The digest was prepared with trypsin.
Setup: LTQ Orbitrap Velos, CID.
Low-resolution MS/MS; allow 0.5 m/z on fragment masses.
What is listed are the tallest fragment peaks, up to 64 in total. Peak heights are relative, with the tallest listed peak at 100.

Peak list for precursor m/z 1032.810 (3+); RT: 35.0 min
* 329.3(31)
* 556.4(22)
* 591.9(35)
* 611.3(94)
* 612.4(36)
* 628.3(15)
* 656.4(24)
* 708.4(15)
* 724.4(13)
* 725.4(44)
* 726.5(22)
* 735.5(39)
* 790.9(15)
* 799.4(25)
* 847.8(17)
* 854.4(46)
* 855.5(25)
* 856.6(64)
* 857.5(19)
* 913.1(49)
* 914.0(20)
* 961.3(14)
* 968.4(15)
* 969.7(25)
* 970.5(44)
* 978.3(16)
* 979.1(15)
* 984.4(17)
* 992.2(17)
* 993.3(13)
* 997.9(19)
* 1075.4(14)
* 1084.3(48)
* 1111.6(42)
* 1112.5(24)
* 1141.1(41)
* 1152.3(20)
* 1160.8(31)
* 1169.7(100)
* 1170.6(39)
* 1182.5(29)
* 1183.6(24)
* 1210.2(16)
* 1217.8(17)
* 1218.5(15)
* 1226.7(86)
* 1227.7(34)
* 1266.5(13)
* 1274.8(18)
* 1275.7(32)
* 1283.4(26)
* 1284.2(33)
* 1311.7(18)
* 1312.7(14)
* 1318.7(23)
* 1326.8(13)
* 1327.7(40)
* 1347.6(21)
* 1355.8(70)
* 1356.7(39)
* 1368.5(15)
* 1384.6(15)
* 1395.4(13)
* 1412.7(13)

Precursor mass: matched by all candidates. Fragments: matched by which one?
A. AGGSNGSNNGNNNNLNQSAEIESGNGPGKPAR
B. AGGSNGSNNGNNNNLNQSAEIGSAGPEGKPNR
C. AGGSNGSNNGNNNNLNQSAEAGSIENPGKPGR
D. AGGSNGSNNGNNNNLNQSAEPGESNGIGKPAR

The answer is C, AGGSNGSNNGNNNNLNQSAEAGSIENPGKPGR.

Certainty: 99%
Marked peaks:
ion	m/z
y23++	1169.7
y6	611.3
y24++	1226.7
y27++	1355.8
y17++	856.6
y18++	913.1
y21++	1084.3
y8	854.4
y7	725.4
y11	1111.6
y22++	1141.1
y15++	735.5
y6 isotope	612.4
y12++	591.9
y3	329.3
y12	1182.5
y16++	799.4
y8 isotope	855.5
y13++	656.4
y11 isotope	1112.5
y12 isotope	1183.6
y11++	556.4
y7 isotope	726.5
y25-H2O++	1274.8
y13	1311.7
b21-H2O++ or y30-H2O+++	984.4
b15-NH3	1368.5
b29++	1384.6
y7-NH3	708.4
y13 isotope	1312.7
y28++	1412.7